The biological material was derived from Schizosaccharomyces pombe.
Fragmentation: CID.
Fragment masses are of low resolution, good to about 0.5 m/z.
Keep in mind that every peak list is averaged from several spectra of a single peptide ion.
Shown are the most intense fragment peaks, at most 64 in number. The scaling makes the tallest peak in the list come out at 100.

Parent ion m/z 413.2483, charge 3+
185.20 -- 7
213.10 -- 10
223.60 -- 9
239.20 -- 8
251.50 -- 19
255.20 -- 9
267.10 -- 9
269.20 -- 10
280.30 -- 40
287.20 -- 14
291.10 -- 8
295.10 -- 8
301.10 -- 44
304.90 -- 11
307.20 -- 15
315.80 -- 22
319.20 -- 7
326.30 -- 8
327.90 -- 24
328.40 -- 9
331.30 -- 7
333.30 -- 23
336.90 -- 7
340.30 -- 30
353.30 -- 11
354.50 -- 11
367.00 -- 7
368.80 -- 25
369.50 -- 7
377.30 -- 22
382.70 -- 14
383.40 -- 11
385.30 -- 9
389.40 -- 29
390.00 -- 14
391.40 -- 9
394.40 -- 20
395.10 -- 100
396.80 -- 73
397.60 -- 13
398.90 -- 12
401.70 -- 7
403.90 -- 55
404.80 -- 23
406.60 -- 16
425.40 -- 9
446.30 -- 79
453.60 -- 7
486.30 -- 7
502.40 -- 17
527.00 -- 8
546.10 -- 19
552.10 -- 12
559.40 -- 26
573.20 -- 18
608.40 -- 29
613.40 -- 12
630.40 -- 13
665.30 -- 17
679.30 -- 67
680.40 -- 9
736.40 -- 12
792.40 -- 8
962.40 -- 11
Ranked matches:
  QFGLLAIGYKK [98%]
Modified residues: none | Formula: C60H96N14O14 | Calculated mass: 1236.7230 Da | Matched intensity: 36% | Bonds covered: 4 of 10 | Source protein: Probable arginine--tRNA ligase, cytoplasmic (mrs1, O74781) | Protein's organism: Schizosaccharomyces pombe | Order not fixed by the main ion series: Q1-G3, I7-K11
Assignments: b4 = 446.30; y7 2+ = 396.80; y6 = 679.30; b5 2+ = 280.30; y6 2+ = 340.30; y5 = 608.40; b5 = 559.40; b3 = 333.30; b6 2+ = 315.80; b6 = 630.40; y5 2+ = 304.90; y6 iso1 = 680.40; y8 2+ = 453.60; y6-H2O 2+ = 331.30